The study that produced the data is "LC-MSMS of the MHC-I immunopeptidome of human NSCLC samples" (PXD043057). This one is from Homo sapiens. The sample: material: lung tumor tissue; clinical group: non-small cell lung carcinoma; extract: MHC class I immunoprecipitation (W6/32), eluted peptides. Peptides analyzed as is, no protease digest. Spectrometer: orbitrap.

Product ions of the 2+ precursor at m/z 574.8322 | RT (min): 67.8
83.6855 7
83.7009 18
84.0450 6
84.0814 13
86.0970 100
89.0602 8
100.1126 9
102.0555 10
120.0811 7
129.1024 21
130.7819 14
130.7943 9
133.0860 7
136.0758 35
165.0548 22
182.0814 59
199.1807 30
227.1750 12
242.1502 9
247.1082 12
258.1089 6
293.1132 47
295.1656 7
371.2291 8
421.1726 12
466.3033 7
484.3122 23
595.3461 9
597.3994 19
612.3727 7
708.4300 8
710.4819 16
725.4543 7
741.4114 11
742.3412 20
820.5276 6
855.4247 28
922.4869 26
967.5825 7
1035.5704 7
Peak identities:
y1 +Y: 182.0814
y7: 922.4869
y8 +L: 1035.5704
b2 +IL: 227.1750
b4 +KE: 484.3122
b5 +I: 597.3994
b6 +L: 710.4819
b8 +QE: 967.5825
y2-H2O: 293.1132
y3-H2O: 421.1726
b4-H2O: 466.3033
b7-H2O: 820.5276
a2: 199.1807
internal LQ: 242.1502
internal QE: 258.1089
internal LKE: 371.2291
imm. E-H2O: 84.0450
imm. K-NH3: 84.0814
imm. L/I: 86.0970
imm. E: 102.0555
imm. Y: 136.0758
Suggested sequence: ILKEILQEY [very strong]
Monoisotopic mass: 1147.6489 Da; Precursor mass error: +0.8 ppm; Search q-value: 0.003